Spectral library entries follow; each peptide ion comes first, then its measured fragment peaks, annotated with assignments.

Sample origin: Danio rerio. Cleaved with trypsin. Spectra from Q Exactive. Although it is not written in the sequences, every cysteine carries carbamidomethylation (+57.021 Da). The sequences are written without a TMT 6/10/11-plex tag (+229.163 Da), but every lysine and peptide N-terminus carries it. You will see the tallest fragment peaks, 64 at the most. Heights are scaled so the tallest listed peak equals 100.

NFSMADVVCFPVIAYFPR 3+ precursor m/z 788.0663
120.08(31%) <immonium F>
120.46(5%)
136.08(5%) <immonium Y>
169.13(24%) <int(PV-CO)>
197.13(21%) <int(PV)>
230.17(7%) <cleaved tag>
255.15(8%) <y2-NH3>
310.21(7%) <int(PVI)>
381.25(8%) <int(PVIA)>
419.24(5%) <y3>
578.32(30%) <b3>
582.30(6%) <y4>
653.34(6%) <y5>
709.35(22%) <b4>
766.42(19%) <y6>
780.39(16%) <b5>
895.42(100%) <b6>
962.55(50%) <y8>
994.49(18%) <b7>
1109.61(15%) <y9>
1269.64(7%) <y10>
Chance of being right: 99%

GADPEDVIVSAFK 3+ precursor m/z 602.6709
105.40(3%)
120.08(10%) <immonium F>
153.91(3%)
175.16(4%)
230.17(36%) <cleaved tag>
342.13(5%) <int(DPE)>
358.23(3%) <b2>
376.28(28%) <y1>
473.26(67%) <b3>
523.34(27%) <y2>
570.31(5%) <b4>
594.38(10%) <y3>
681.41(24%) <y4>
780.48(11%) <y5>
814.38(100%) <b6>
814.45(5%)
913.44(17%) <b7>
Chance of being right: 99%